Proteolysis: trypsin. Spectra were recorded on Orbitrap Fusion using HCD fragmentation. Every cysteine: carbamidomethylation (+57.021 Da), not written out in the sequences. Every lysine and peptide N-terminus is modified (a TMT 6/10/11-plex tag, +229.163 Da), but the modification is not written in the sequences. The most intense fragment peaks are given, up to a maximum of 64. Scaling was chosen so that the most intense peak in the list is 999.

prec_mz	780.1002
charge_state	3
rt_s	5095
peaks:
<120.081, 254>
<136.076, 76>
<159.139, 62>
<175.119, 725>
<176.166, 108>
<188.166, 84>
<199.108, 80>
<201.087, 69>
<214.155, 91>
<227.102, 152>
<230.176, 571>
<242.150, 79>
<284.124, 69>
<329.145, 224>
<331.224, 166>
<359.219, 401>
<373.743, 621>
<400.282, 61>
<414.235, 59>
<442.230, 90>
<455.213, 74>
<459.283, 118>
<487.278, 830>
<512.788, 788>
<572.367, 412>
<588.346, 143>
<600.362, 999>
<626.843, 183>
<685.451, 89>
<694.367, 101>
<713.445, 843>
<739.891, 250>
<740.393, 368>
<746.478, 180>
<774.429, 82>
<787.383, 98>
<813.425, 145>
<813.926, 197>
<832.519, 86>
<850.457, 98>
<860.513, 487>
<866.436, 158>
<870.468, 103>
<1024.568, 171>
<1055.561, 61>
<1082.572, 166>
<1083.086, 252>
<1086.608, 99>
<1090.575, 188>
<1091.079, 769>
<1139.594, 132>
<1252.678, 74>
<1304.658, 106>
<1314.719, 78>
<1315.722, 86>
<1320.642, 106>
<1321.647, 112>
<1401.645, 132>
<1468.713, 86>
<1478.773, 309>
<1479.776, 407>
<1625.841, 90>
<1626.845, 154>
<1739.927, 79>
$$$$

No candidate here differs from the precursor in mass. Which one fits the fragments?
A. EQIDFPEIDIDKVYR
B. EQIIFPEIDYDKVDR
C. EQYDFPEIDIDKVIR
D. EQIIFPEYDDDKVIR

B (EQIIFPEIDYDKVDR).

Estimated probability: 0.99
Fragment ions:
imm. F 120.081
imm. Y 136.076
y1 175.119
PE-CO internal 199.108
QI-CO internal 214.155
PE internal 227.102
QI internal 242.150
a1 331.224
b1 359.219
y4(2+) 373.743
PEID internal 455.213
a2 459.283
b2 487.278
y6(2+) 512.788
a3 572.367
b3 600.362
y8(2+) 626.843
a4 685.451
b4 713.445
y10(2+) 739.891
y10(2+) M+1 740.393
y4 746.478
p-NH3(3+) 774.429
y11(2+) 813.425
y11(2+) M+1 813.926
a5 832.519
b5 860.513
y6 1024.568
b7 1086.608
y7 1139.594
y8 1252.678
b9 1314.719
b9 M+1 1315.722
y10 1478.773
y10 M+1 1479.776
y11 1625.841
y11 M+1 1626.845